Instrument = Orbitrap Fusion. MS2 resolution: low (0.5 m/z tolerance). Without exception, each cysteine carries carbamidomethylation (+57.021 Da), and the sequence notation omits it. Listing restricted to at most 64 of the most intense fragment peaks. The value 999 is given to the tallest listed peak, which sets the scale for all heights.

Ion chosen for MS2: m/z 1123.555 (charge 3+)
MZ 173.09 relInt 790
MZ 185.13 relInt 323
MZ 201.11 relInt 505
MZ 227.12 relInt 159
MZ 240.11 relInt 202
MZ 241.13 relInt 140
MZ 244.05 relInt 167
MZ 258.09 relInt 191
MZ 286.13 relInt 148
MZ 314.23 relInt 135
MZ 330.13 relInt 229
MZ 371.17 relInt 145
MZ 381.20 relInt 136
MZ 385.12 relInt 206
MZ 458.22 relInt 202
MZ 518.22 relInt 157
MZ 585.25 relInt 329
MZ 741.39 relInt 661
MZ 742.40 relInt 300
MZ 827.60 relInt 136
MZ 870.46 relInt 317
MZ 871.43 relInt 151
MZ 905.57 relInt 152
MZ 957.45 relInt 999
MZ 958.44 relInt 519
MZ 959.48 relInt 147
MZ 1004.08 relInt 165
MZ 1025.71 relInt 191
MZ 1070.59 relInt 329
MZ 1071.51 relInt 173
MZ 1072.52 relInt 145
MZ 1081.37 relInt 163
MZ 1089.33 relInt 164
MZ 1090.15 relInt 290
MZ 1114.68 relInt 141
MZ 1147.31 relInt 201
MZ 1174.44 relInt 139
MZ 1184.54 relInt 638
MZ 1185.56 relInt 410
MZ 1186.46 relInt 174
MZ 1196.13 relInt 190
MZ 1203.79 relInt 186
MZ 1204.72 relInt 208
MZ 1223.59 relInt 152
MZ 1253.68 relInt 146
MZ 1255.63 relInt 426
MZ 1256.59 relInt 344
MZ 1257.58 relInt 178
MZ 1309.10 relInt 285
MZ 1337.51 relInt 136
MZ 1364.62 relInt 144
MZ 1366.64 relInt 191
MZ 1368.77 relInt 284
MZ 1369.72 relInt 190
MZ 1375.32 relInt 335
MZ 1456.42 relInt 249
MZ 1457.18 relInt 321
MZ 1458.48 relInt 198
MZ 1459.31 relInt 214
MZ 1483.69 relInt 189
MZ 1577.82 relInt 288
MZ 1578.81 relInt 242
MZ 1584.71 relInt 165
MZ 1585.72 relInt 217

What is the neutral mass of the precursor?
From (m/z − 1.00728) × 3 we get 3367.643 Da.

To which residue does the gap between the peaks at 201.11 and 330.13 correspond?
Between the peaks lies a gap of 129.02, matching glutamate (E), for which the residue mass is 129.04.

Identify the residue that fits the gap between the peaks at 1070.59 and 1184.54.
Between the peaks lies a gap of 113.95, matching asparagine (N), for which the residue mass is 114.04.

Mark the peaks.
185.13 y(1), 314.23 y(2), 385.12 y(3), 585.25 y(5), 741.39 y(7), 371.17 y(7)++, 870.46 y(8), 957.45 y(9), 1070.59 y(10), 1184.54 y(11), 1255.63 y(12), 1368.77 y(13), 1483.69 y(14), 1025.71 y(20)++, 1147.31 y(23)++, 1203.79 y(24)++, 1456.42 y(28)++, 201.11 b(2), 330.13 b(3), 458.22 b(4), 1174.44 b(10)-NH3, 827.60 b(16)-H2O++, 173.09 a(2), 742.40 y(7) iso1, 871.43 y(8) iso1, 958.44 y(9) iso1, 1071.51 y(10) iso1, 1185.56 y(11) iso1, 1256.59 y(12) iso1, 1369.72 y(13) iso1

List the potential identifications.
SLEQYDQVLDGAHGASLTDLANLSEGVSLAER[+10.0083]
Estimated confidence: firm, 99%

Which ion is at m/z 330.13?
The ion at m/z 330.13 is b(3), corresponding to the first 3 residues (SLE), charge 1+.

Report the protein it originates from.
Epidermal growth factor receptor substrate 15-like 1 (EPS15L1, Q9UBC2), residues 560 to 591.

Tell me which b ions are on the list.
b2, b3 and b4.

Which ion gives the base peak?
At m/z 957.45 the ion is y(9), which denotes the last 9 residues (SEGVSLAER), charge 1+.